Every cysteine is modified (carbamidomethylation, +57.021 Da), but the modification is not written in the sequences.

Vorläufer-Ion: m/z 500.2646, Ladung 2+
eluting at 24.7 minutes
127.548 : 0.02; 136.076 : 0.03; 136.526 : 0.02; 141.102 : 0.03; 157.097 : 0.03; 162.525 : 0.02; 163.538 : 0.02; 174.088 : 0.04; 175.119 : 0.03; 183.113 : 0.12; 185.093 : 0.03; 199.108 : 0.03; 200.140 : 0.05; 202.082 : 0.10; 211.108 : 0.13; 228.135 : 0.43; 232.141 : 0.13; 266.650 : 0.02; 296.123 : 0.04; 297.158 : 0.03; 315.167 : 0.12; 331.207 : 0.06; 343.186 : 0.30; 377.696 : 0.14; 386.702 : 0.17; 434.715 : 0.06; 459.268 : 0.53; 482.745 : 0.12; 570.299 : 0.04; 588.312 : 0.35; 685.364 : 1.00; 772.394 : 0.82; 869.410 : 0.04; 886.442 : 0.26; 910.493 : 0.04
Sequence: INSPEGAVGR (0.99)
Chemical formula: C41H70N14O15; Precursor error: +0.1 ppm; Bond coverage: 8 of 9; From protein: Deoxyribonuclease-2-alpha (DNASE2, O00115)
Peak labels:
175.119: y1
232.141: y2
331.207: y3
459.268: y5
588.312: y6
685.364: y7
343.186: y7++
772.394: y8
386.702: y8++
886.442: y9
228.135: b2
315.167: b3
570.299: y6-H2O
377.696: y8-H2O++
869.410: y9-NH3
434.715: y9-H2O++
211.108: b2-NH3
297.158: b3-H2O
200.140: a2
157.097: int(VG)
174.088: int(NS-CO)
185.093: int(SP)
202.082: int(NS)

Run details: Sample source (organism): Homo sapiens. The fragmentation method was HCD.